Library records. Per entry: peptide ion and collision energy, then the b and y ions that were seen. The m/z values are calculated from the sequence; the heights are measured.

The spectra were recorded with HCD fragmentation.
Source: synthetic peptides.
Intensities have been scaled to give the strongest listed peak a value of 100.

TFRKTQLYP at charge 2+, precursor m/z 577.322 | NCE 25
116.07 : 13 [y(1)+]
249.12 : 2 [b(2)+]
279.13 : 10 [y(2)+]
405.22 : 2 [b(3)+]
438.26 : 5 [b(7)++]
519.79 : 100 [b(8)++]
533.32 : 1 [b(4)+]
634.37 : 2 [b(5)+]
762.43 : 4 [b(6)+]
875.51 : 12 [b(7)+]
1038.57 : 17 [b(8)+]

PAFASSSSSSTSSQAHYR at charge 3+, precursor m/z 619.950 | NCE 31
169.10 : 100 [b(2)+]
175.12 : 30 [y(1)+]
316.17 : 41 [b(3)+]
338.18 : 16 [y(2)+]
381.19 : 11 [y(6)++]
387.20 : 29 [b(4)+]
424.70 : 20 [y(7)++]
474.23 : 13 [b(5)+]
475.24 : 33 [y(3)+]
518.74 : 20 [y(9)++]
546.28 : 23 [y(4)+]
562.26 : 23 [y(10)++]
605.78 : 19 [y(11)++]
648.30 : 15 [b(7)+]
649.29 : 29 [y(12)++]
674.34 : 18 [y(5)+]
692.81 : 35 [y(13)++]
735.33 : 14 [b(8)+]
736.32 : 62 [y(14)++]
760.83 : 16 [b(16)++]
761.37 : 37 [y(6)+]
771.84 : 57 [y(15)++]
845.38 : 87 [y(16)++]
848.40 : 31 [y(7)+]
880.90 : 53 [y(17)++]
949.45 : 20 [y(8)+]
1036.48 : 24 [y(9)+]

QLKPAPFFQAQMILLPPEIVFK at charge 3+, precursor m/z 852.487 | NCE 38
147.11 : 8 [y(1)+]
197.13 : 6 [y(3)++]
242.15 : 7 [b(2)+]
294.18 : 8 [y(2)+]
393.25 : 8 [y(3)+]
415.24 : 4 [y(7)++]
465.27 : 7 [b(8)++]
506.33 : 5 [y(4)+]
529.30 : 14 [b(9)++]
538.33 : 6 [b(5)+]
564.81 : 10 [b(10)++]
628.84 : 5 [b(11)++]
635.38 : 3 [y(5)+]
635.39 : 3 [b(6)+]
650.39 : 3 [y(11)++]
694.36 : 2 [b(12)++]
732.43 : 15 [y(6)+]
782.46 : 7 [b(7)+]
829.48 : 100 [y(7)+]
929.52 : 8 [b(8)+]
942.57 : 15 [y(8)+]
1055.65 : 7 [y(9)+]
1128.62 : 7 [b(10)+]
1168.73 : 4 [y(10)+]

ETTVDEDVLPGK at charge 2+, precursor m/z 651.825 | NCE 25
147.11 : 4 [y(1)+]
204.13 : 6 [y(2)+]
231.10 : 9 [b(2)+]
301.19 : 100 [y(3)+]
332.15 : 5 [b(3)+]
414.27 : 15 [y(4)+]
431.21 : 2 [b(4)+]
486.26 : 3 [y(9)++]
513.34 : 3 [y(5)+]
536.78 : 4 [y(10)++]
546.24 : 2 [b(5)+]
587.30 : 4 [y(11)++]
628.37 : 7 [y(6)+]
757.41 : 11 [y(7)+]
790.31 : 2 [b(7)+]
872.44 : 54 [y(8)+]
889.38 : 3 [b(8)+]
971.50 : 11 [y(9)+]
1002.46 : 2 [b(9)+]
1072.55 : 15 [y(10)+]

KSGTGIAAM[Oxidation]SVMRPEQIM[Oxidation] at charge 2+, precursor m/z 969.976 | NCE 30
166.05 : 52 [y(1)+]
216.13 : 11 [b(2)+]
279.14 : 24 [y(2)+]
374.20 : 18 [b(4)+]
431.22 : 13 [b(5)+]
544.31 : 72 [b(6)+]
615.35 : 45 [b(7)+]
633.29 : 45 [y(5)+]
686.38 : 32 [b(8)+]
766.88 : 21 [b(15)++]
789.39 : 27 [y(6)+]
830.91 : 51 [b(16)++]
887.45 : 100 [b(17)++]
920.43 : 82 [y(7)+]
920.45 : 82 [b(10)+]
1019.50 : 34 [y(8)+]
1106.53 : 55 [y(9)+]
1150.56 : 15 [b(12)+]
1253.57 : 23 [y(10)+]
1306.66 : 36 [b(13)+]
1324.61 : 40 [y(11)+]
1395.64 : 40 [y(12)+]

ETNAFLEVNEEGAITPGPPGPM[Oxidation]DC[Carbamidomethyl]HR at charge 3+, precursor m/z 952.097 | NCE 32
175.12 : 11 [y(1)+]
231.10 : 9 [b(2)+]
312.18 : 4 [y(2)+]
345.14 : 21 [b(3)+]
416.18 : 20 [b(4)+]
472.21 : 29 [y(3)+]
493.20 : 7 [y(8)++]
541.73 : 41 [y(9)++]
563.25 : 8 [b(5)+]
570.24 : 12 [y(10)++]
587.24 : 8 [y(4)+]
618.77 : 44 [y(11)++]
669.29 : 19 [y(12)++]
789.86 : 5 [y(15)++]
805.37 : 4 [b(7)+]
831.32 : 6 [y(6)+]
888.35 : 10 [y(7)+]
975.93 : 5 [y(18)++]
985.40 : 20 [y(8)+]
1025.46 : 7 [y(19)++]
1082.45 : 20 [y(9)+]
1089.98 : 5 [y(20)++]
1139.47 : 15 [y(10)+]
1146.52 : 13 [y(21)++]
1147.53 : 7 [b(10)+]
1220.06 : 5 [y(22)++]
1236.52 : 100 [y(11)+]
1337.57 : 29 [y(12)+]
1450.66 : 6 [y(13)+]

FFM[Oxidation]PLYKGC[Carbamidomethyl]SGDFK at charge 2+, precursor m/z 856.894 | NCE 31
147.11 : 14 [y(1)+]
294.18 : 48 [y(2)+]
295.14 : 38 [b(2)+]
409.21 : 2 [y(3)+]
442.18 : 37 [b(3)+]
466.23 : 4 [y(4)+]
531.24 : 2 [y(9)++]
539.23 : 2 [b(4)+]
553.26 : 4 [y(5)+]
587.78 : 2 [y(10)++]
636.31 : 35 [y(11)++]
652.32 : 4 [b(5)+]
709.83 : 24 [y(12)++]
713.29 : 5 [y(6)+]
770.31 : 39 [y(7)+]
783.36 : 8 [y(13)++]
815.38 : 3 [b(6)+]
898.41 : 28 [y(8)+]
1061.47 : 33 [y(9)+]
1174.56 : 7 [y(10)+]
1247.56 : 1 [b(10)+]
1271.61 : 100 [y(11)+]
1418.64 : 5 [y(12)+]
1419.61 : 10 [b(12)+]

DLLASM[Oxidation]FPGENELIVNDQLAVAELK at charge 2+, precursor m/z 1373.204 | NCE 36
147.11 : 12 [y(1)+]
229.12 : 36 [b(2)+]
260.20 : 37 [y(2)+]
342.20 : 56 [b(3)+]
389.24 : 23 [y(3)+]
413.24 : 40 [b(4)+]
460.28 : 100 [y(4)+]
500.27 : 21 [b(5)+]
559.34 : 43 [y(5)+]
630.38 : 52 [y(6)+]
647.31 : 32 [b(6)+]
743.47 : 19 [y(7)+]
794.38 : 29 [b(7)+]
871.52 : 24 [y(8)+]
976.52 : 35 [y(18)++]
986.55 : 20 [y(9)+]
1050.05 : 18 [y(19)++]
1077.49 : 5 [b(10)+]
1100.59 : 54 [y(10)+]
1199.66 : 60 [y(11)+]
1312.75 : 16 [y(12)+]
1554.87 : 3 [y(14)+]

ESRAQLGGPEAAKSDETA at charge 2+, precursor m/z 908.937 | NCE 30
191.10 : 11 [y(2)+]
373.18 : 10 [b(3)+]
513.25 : 13 [b(10)++]
548.77 : 15 [b(11)++]
572.28 : 33 [b(5)+]
650.30 : 35 [y(6)+]
685.36 : 47 [b(6)+]
691.85 : 31 [b(14)++]
721.34 : 33 [y(7)+]
742.38 : 28 [b(7)+]
749.37 : 86 [b(15)++]
792.37 : 19 [y(8)+]
799.41 : 32 [b(8)+]
813.89 : 42 [b(16)++]
844.42 : 17 [y(17)++]
864.41 : 29 [b(17)++]
1018.47 : 15 [y(10)+]
1025.50 : 53 [b(10)+]
1096.54 : 60 [b(11)+]
1132.51 : 14 [y(12)+]
1167.58 : 100 [b(12)+]
1295.67 : 19 [b(13)+]